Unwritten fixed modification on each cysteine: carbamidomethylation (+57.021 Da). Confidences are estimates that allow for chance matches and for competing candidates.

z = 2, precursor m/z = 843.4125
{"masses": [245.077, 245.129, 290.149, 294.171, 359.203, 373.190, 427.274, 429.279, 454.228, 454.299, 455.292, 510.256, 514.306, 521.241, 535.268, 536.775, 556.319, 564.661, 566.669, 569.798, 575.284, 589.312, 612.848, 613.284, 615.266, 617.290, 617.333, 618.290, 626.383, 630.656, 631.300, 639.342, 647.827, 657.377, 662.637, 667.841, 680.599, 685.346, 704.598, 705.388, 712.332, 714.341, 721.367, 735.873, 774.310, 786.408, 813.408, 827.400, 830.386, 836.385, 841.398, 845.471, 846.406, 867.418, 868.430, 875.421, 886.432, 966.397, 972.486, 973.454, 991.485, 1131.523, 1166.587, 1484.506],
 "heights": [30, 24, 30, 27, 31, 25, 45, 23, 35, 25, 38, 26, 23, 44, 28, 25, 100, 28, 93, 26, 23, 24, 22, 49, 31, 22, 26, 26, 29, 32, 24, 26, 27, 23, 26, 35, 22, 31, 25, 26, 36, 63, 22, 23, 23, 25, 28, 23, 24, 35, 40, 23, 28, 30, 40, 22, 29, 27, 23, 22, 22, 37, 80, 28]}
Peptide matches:
#1 MLPITFDGPPPPFGAE: moderate, 80%
#2 other: very low, 20%
Fragment ions: 245.129 b2 | 556.319 b5 | 617.290 y6 | 714.341 y7 | 868.430 y9 | 875.421 b8 | 972.486 b9 | 1166.587 b11

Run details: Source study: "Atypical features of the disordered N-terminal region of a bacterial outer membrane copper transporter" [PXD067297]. Sample from Caulobacter vibrioides NA1000. Sample conditions: strain: NA1000; medium: PYE. Digestion was done with trypsin. The peptides were measured on timsTOF Pro.